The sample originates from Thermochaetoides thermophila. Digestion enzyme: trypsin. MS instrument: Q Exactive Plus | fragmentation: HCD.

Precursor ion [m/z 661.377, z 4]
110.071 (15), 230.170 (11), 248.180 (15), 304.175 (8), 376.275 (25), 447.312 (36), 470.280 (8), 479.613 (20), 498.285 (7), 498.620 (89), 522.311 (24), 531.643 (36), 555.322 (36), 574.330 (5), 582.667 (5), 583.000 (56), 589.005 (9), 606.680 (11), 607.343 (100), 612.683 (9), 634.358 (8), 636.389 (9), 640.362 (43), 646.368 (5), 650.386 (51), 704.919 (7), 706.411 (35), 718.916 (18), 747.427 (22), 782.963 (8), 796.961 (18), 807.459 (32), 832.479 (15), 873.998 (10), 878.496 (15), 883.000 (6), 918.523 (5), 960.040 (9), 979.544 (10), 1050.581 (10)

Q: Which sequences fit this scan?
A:
1) TK(tmt)IIAETGAGQHGVATATVC(cam)AK(tmt): 0.90

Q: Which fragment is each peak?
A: y1 (376.275); y2 (447.312); y3 (607.343); y3++ (304.175); y4 (706.411); y5 (807.459); y6 (878.496); y7 (979.544); y8 (1050.581); b11++ (650.386); b12++ (718.916); b12+++ (479.613); b13++ (747.427); b13+++ (498.620); b14++ (796.961); b14+++ (531.643); b15++ (832.479); b15+++ (555.322); b16++ (883.000); b16+++ (589.005); b17++ (918.523); b17+++ (612.683); b18+++ (646.368); b16-H2O++ (873.998); b18-H2O++ (960.040); imm H (110.071)

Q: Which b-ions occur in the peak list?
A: b11, b12, b13, b14, b15, b16, b17 and b18.

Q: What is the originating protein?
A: Tryptophan synthase (CTHT_0000630, G0RYU7, Chaetomium thermophilum), residues 405 to 426.

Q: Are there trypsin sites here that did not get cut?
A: Cleavage did not occur after K2; the total is 1.

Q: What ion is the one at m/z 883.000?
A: That peak, m/z 883.000, is b16++: the first 16 residues (TKIIAETGAGQHGVAT), charge 2+.